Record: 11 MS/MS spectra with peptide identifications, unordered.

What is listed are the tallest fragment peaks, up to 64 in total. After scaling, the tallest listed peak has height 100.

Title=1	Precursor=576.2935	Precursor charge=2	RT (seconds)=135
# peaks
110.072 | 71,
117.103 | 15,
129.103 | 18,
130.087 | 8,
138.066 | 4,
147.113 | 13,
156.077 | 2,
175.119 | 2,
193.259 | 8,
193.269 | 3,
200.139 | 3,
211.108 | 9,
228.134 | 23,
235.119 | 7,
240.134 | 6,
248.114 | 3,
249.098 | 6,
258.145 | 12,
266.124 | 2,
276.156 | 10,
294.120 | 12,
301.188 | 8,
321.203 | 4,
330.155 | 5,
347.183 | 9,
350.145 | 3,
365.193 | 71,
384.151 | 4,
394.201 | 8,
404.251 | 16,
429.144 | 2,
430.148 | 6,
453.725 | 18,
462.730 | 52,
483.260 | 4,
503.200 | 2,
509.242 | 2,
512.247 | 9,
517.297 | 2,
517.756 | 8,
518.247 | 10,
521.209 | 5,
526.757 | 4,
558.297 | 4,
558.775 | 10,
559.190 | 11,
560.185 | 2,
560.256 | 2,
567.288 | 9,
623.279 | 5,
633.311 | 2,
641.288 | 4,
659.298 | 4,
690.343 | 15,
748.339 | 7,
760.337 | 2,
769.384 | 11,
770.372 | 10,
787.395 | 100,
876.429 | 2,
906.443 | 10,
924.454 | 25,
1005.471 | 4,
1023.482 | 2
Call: VQHPNGN[+0.9840]KEK
Conf.: 95%
Also possible: VQHPN[+0.9840]GNKEK (5%)
Peaks accounted for, taking the likeliest candidate: 110.072 imm(H), 129.103 y1-H2O, 130.087 y1-NH3, 147.113 y1, 200.139 a2, 211.108 b2-NH3, 228.134 b2, 235.119 int(HP), 258.145 y2-H2O, 266.124 int(QH), 276.156 y2, 347.183 b3-H2O, 365.193 b3, 384.151 int(PNGN[+0.9840]), 394.201 y7++, 404.251 y3, 453.725 y8-H2O++, 462.730 y8++, 512.247 int(PNGN[+0.9840]K), 517.756 y9-H2O++, 518.247 y9-NH3++, 526.757 y9++, 567.288 prec-H2O++, 633.311 b6, 641.288 int(PNGN[+0.9840]KE), 690.343 y6, 748.339 b7, 769.384 y7-H2O, 770.372 y7-NH3, 787.395 y7, 876.429 b8, 906.443 y8-H2O, 924.454 y8, 1005.471 b9

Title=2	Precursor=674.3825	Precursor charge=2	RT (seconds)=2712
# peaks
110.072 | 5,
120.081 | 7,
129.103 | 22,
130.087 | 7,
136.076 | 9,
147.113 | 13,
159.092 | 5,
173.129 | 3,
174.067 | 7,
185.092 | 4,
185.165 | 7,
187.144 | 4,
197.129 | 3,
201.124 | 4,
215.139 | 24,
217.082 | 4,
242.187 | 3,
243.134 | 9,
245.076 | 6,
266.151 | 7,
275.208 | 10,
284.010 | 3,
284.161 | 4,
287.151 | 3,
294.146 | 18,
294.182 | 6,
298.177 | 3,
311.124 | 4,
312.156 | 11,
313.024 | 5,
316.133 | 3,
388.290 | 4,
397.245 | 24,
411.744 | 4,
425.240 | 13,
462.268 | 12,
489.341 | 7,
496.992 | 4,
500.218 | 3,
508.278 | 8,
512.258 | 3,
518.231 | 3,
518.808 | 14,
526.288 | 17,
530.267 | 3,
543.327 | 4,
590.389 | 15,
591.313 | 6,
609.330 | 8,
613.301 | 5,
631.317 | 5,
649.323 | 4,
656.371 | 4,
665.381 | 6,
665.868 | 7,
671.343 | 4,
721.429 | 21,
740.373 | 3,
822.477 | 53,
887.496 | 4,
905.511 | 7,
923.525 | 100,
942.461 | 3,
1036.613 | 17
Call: [-17.0265]-QTVITTMTTLKK
Conf.: 99%
Also possible: none in contention
Peaks accounted for: 129.103 y1-H2O, 130.087 y1-NH3, 147.113 y1, 173.129 int(TV-CO), 185.092 a2, 187.144 int(IT-CO), 197.129 int(IT-H2O), 201.124 int(TV), 215.139 int(IT), 242.187 int(LK), 275.208 y2, 284.161 a3, 294.146 b3-H2O, 312.156 b3, 388.290 y3, 397.245 a4, 411.744 y7++, 425.240 b4, 462.268 y8++, 489.341 y4, 508.278 b5-H2O, 518.808 y9++, 526.288 b5, 590.389 y5, 609.330 b6-H2O, 665.381 prec-H2O++, 665.868 prec-NH3++, 721.429 y6, 740.373 b7-H2O, 822.477 y7, 905.511 y8-H2O, 923.525 y8, 942.461 b9-H2O, 1036.613 y9

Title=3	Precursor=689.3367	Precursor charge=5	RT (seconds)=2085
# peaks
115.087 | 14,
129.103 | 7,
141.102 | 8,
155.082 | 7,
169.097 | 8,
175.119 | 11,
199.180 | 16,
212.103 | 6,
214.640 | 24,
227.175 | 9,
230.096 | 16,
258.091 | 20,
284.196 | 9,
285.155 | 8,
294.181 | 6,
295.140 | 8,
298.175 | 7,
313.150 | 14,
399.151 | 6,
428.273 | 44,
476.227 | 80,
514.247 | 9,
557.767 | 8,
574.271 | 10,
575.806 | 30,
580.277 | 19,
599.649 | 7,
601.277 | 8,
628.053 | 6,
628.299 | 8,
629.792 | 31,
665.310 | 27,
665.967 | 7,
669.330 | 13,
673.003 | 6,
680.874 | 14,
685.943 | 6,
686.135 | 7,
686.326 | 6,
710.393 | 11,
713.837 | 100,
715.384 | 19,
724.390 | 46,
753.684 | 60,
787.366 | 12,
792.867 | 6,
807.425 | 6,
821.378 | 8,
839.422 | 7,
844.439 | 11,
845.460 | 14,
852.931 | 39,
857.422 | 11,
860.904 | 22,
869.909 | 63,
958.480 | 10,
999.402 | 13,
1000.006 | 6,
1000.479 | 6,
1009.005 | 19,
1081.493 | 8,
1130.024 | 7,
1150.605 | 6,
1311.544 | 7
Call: DRLPSC[+57.0215]KPPVPLSPC[+57.0215]PGGTPAGSSGGSPGEDPRR
Conf.: 99%
Also possible: none in contention
Peaks accounted for: 141.102 int(PA-CO), 155.082 int(PG), 169.097 int(PA), 175.119 y1, 212.103 int(PGG), 214.640 y3++, 230.096 int(PC[+57.0215]-CO), 258.091 int(PC[+57.0215]), 285.155 b5++, 294.181 int(PPV), 298.175 int(LPS), 313.150 int(PGGT), 399.151 int(PGED), 428.273 y3, 476.227 y15+++, 514.247 y10++, 557.767 y11++, 575.806 b10++, 580.277 y19+++, 601.277 y12++, 629.792 y13++, 665.310 y14++, 665.967 y21+++, 673.003 b19+++, 680.874 b12++, 713.837 y15++, 715.384 b13-H2O++, 724.390 b13++, 792.867 y17++, 821.378 y18++, 839.422 b7-H2O, 852.931 b15++, 857.422 b7, 860.904 y19-H2O++, 869.909 y19++, 958.480 b18++, 1000.006 b19-H2O++, 1009.005 b19++, 1150.605 b10

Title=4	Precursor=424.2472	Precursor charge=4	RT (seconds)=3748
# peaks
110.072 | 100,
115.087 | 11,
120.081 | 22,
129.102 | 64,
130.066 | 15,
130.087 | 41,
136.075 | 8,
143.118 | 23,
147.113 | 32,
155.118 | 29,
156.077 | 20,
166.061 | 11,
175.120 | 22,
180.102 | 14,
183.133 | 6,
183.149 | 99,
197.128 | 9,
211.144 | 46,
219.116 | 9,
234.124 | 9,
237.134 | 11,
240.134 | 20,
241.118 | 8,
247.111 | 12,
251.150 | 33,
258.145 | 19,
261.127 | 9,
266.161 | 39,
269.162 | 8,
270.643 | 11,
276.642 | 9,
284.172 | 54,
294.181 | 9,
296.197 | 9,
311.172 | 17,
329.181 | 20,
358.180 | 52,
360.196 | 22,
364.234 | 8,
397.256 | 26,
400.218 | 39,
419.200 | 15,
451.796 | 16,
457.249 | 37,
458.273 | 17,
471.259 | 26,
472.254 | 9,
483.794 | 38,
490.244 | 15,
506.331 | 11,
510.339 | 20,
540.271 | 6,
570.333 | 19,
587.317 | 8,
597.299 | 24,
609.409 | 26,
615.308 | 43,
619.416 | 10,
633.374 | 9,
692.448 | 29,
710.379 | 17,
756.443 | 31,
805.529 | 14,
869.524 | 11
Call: KEAAASGLPLM[+15.9949]VIIHK
Conf.: 99%
Also possible: none in contention
Peaks accounted for: 110.072 imm(H), 129.102 y1-H2O, 130.087 y1-NH3, 147.113 y1, 183.149 int(LP-CO), 211.144 int(LP), 219.116 int(M[+15.9949]V-CO), 240.134 b2-H2O, 241.118 b2-NH3, 247.111 int(M[+15.9949]V), 251.150 int(IH), 258.145 b2, 261.127 int(LM[+15.9949]), 266.161 y2-H2O, 270.643 b6-H2O++, 284.172 y2, 311.172 b3-H2O, 329.181 b3, 358.180 int(PLM[+15.9949]), 360.196 int(LM[+15.9949]V), 364.234 int(IIH), 397.256 y3, 400.218 b4, 451.796 y8-CH4SO++, 457.249 int(PLM[+15.9949]V), 471.259 b5, 483.794 y8++, 510.339 y4, 570.333 int(PLM[+15.9949]VI), 587.317 a7, 597.299 b7-H2O, 609.409 y5, 615.308 b7, 692.448 y6-CH4SO, 710.379 b8-H2O, 756.443 y6, 805.529 y7-CH4SO, 869.524 y7

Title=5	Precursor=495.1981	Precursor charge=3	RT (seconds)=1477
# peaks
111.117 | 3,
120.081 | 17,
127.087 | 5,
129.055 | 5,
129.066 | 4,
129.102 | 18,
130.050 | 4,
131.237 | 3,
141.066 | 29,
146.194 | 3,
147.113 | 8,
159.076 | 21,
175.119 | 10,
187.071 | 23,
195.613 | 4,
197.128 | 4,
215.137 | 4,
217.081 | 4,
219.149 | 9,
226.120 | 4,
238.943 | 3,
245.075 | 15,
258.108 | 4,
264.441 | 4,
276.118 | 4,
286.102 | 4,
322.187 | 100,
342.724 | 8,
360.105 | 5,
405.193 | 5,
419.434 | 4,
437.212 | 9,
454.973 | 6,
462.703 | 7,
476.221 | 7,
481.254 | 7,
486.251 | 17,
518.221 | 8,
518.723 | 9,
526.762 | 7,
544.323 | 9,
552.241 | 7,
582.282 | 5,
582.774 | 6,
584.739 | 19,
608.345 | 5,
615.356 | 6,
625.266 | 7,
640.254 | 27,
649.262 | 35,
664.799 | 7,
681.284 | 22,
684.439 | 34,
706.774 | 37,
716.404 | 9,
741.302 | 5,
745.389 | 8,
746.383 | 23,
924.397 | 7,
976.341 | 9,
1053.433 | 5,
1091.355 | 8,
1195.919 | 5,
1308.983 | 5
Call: ADEDEDKEDDFR
Conf.: 99%
Also possible: none in contention
Peaks accounted for: 120.081 imm(F), 159.076 a2, 175.119 y1, 187.071 b2, 217.081 int(DE-CO), 245.075 int(DE), 322.187 y2, 360.105 int(DED), 405.193 y6++, 437.212 y3, 462.703 y7++, 518.221 y8-H2O++, 518.723 y8-H2O++ 13C, 552.241 y4, 584.739 y9++, 640.254 y10-H2O++, 649.262 y10++, 681.284 y5, 706.774 y11++, 924.397 y7, 1053.433 y8

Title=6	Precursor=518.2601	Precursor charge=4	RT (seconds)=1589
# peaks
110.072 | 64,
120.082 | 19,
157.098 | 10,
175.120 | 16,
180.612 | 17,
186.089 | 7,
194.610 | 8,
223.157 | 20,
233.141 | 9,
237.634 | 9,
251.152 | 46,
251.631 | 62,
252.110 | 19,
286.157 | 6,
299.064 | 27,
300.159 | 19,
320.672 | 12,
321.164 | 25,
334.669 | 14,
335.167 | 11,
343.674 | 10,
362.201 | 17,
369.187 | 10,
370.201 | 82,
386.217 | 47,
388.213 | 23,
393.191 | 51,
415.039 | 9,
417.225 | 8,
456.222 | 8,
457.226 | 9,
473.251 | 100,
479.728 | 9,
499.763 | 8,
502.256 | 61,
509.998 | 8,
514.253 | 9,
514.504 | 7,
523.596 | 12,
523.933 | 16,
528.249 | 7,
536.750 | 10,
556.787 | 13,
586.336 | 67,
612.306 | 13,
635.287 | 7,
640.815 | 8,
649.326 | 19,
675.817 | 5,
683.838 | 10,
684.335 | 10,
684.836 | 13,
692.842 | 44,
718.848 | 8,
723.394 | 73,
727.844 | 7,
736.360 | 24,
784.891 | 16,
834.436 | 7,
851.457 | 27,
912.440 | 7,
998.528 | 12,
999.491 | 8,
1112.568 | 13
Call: HLHNPSSGQNFQHLSPNR
Conf.: 99%
Also possible: none in contention
Peaks accounted for: 110.072 imm(H), 120.082 imm(F), 175.120 y1, 186.089 int(GQ), 194.610 b3++, 223.157 a2, 233.141 b2-H2O, 251.152 b2, 251.631 b4++, 252.110 int(HN), 300.159 b5++, 334.669 b6-H2O++, 343.674 b6++, 362.201 y6++, 369.187 y3-NH3, 370.201 b3-H2O, 386.217 y3, 388.213 b3, 417.225 y7-H2O++, 456.222 y4-NH3, 473.251 y4, 479.728 b9++, 499.763 y8++, 502.256 b4, 523.596 y14+++, 523.933 y14+++ 13C, 536.750 b10++, 556.787 y9++, 586.336 y5, 612.306 y10-NH3++, 640.815 y11-NH3++, 649.326 y11++, 683.838 y12-H2O++, 684.335 y12-NH3++, 684.836 y12-NH3++ 13C, 692.842 y12++, 723.394 y6, 727.844 y13-NH3++, 736.360 y13++, 784.891 y14++, 851.457 y7, 998.528 y8, 1112.568 y9

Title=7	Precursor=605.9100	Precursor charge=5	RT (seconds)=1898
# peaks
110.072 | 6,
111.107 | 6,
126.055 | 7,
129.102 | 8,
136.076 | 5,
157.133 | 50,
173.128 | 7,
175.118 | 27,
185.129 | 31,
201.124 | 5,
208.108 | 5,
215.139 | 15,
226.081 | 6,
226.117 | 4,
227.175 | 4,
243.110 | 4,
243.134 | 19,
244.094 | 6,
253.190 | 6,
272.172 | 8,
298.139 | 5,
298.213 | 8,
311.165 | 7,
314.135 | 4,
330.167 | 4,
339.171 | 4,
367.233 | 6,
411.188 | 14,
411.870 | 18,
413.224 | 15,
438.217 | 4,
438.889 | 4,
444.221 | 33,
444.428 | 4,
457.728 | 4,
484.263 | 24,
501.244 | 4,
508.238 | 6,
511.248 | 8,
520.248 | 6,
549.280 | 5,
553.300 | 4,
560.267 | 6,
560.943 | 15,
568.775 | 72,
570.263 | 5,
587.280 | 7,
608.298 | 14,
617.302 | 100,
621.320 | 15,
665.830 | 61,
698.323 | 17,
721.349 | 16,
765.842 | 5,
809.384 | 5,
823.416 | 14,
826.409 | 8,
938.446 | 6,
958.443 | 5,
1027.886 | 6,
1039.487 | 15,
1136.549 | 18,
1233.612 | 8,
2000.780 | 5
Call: ALIESLNQKPQTAGDQPPPTDTTHATHR at M+1
Conf.: 90%
Also possible: none in contention
Peaks accounted for: 110.072 imm(H), 157.133 a2, 173.128 int(SL-CO), 175.118 y1, 185.129 b2, 201.124 int(SL), 215.139 int(IE-CO), 226.117 int(PQ), 227.175 int(LI), 243.110 int(NQ), 243.134 int(IE), 244.094 int(DQ), 298.213 b3, 311.165 y5++, 314.135 int(PTD), 330.167 int(IES), 411.188 int(PPTD), 411.870 y11+++, 413.224 y3, 444.221 y12+++, 484.263 y4, 508.238 int(PPPTD), 511.248 y9-H2O++, 520.248 y9++, 560.267 y10-NH3++, 568.775 y10++, 608.298 y11-H2O++, 617.302 y11++, 621.320 y5, 665.830 y12++, 721.349 y13-NH3++, 823.416 y7, 938.446 y8, 1039.487 y9, 1136.549 y10

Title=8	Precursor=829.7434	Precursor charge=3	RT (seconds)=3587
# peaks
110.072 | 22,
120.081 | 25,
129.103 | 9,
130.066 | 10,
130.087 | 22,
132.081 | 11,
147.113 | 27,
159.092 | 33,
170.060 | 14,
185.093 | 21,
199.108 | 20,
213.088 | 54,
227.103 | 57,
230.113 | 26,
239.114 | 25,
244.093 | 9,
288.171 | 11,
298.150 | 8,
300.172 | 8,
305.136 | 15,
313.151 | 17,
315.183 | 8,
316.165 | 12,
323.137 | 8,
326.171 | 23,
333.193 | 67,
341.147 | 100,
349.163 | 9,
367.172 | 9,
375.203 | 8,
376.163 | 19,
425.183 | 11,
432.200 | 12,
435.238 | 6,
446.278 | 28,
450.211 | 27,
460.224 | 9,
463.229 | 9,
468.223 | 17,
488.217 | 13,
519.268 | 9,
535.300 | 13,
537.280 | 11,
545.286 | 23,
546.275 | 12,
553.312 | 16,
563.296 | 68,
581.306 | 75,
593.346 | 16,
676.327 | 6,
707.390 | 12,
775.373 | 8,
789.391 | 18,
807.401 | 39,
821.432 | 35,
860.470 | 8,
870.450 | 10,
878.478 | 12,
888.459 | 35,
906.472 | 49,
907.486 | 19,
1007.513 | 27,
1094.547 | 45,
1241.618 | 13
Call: HTQTLPEVPDQFSWNNFLWK
Conf.: 99%
Also possible: none in contention
Peaks accounted for: 110.072 imm(H), 120.081 imm(F), 129.103 y1-H2O, 130.087 y1-NH3, 147.113 y1, 159.092 imm(W), 185.093 int(PD-CO), 199.108 int(PE-CO), 213.088 int(PD), 227.103 int(PE), 230.113 int(TQ), 239.114 b2, 244.093 int(DQ), 300.172 int(LW), 315.183 y2-H2O, 316.165 y2-NH3, 326.171 int(PEV), 333.193 y2, 341.147 int(PDQ), 349.163 b3-H2O, 367.172 b3, 375.203 int(NFL), 376.163 int(NNF), 446.278 y3, 450.211 b4-H2O, 468.223 b4, 488.217 int(PDQF), 553.312 a5, 563.296 b5-H2O, 581.306 b5, 593.346 y4, 707.390 y5, 789.391 b7-H2O, 807.401 b7, 821.432 y6, 878.478 a8, 888.459 b8-H2O, 906.472 b8, 1007.513 y7, 1094.547 y8, 1241.618 y9

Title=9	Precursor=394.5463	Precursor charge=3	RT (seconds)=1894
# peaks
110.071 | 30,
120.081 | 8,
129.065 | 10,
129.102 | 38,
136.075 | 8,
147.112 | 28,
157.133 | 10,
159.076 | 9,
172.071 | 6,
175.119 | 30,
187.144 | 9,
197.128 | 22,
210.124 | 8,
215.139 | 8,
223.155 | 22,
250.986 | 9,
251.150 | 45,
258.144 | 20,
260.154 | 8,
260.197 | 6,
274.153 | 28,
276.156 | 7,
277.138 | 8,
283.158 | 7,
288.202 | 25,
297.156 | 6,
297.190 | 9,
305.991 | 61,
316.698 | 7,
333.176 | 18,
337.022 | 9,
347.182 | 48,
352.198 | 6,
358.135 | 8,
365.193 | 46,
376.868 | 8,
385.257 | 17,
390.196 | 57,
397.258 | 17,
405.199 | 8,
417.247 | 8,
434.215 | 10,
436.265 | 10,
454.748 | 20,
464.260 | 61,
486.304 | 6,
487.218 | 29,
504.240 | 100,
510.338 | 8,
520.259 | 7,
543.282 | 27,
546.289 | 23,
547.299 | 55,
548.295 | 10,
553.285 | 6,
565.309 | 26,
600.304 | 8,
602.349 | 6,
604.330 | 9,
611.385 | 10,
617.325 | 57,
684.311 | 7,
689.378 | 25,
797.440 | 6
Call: HINVTINGGEK
Conf.: 99%
Also possible: none in contention
Peaks accounted for: 110.071 imm(H), 129.102 y1-H2O, 147.112 y1, 172.071 int(NG), 187.144 int(TI-CO), 197.128 int(TI-H2O), 215.139 int(TI), 223.155 a2, 251.150 b2, 258.144 y2-H2O, 274.153 b5-H2O++, 276.156 y2, 283.158 b5++, 333.176 y3, 347.182 b3-H2O, 358.135 int(NGGE), 365.193 b3, 390.196 y4, 436.265 a4, 464.260 b4, 487.218 y5-NH3, 504.240 y5, 547.299 b5-H2O, 565.309 b5, 600.304 y6-NH3, 617.325 y6

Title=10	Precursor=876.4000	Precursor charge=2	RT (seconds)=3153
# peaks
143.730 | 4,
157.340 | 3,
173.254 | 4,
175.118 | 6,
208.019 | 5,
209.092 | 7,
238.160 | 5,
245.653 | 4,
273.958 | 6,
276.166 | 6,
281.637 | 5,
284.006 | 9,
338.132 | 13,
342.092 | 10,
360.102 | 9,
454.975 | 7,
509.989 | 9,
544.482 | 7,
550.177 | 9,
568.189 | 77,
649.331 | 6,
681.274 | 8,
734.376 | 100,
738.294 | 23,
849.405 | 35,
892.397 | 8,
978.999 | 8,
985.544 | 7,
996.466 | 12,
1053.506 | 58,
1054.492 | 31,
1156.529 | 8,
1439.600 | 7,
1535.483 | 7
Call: QPEDDLGFDPFDVTR at M+1
Conf.: 90%
Also possible: none in contention
Peaks accounted for: 175.118 y1, 209.092 b2-NH3, 276.166 y2, 338.132 b3-NH3, 342.092 int(EDD-H2O), 360.102 int(EDD), 568.189 b5-NH3, 681.274 b6-NH3, 734.376 y6, 738.294 b7-NH3, 849.405 y7, 996.466 y8, 1053.506 y9

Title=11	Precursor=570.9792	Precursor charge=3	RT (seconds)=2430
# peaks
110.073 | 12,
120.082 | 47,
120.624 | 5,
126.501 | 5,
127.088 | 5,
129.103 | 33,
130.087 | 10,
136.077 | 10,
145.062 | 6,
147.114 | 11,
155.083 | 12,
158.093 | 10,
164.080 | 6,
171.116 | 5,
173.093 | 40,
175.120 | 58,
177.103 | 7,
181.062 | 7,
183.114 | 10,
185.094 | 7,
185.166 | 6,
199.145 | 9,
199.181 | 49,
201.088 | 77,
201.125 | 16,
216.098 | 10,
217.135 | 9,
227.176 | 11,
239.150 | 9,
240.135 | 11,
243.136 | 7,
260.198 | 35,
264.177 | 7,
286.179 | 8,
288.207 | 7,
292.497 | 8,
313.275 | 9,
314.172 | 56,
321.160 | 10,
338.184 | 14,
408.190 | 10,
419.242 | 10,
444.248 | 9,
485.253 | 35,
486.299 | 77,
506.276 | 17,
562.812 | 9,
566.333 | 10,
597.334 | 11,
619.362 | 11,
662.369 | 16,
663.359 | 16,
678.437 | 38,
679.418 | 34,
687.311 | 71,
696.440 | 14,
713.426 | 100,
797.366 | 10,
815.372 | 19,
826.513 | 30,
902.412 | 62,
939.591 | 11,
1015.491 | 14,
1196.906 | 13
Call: QKQVVILSQDSFYR
Conf.: 99%
Also possible: none in contention
Peaks accounted for: 120.082 imm(F), 136.077 imm(Y), 158.093 y1-NH3, 175.120 y1, 239.150 b2-H2O, 240.135 b2-NH3, 321.160 y2-NH3, 338.184 y2, 408.190 y6++, 485.253 y3, 566.333 b5-NH3, 678.437 b6-H2O, 679.418 b6-NH3, 687.311 y5, 696.440 b6, 797.366 y6-H2O, 815.372 y6, 902.412 y7, 1015.491 y8

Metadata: Taxonomy: Homo sapiens. Protease: trypsin. Spectra were acquired by HCD fragmentation.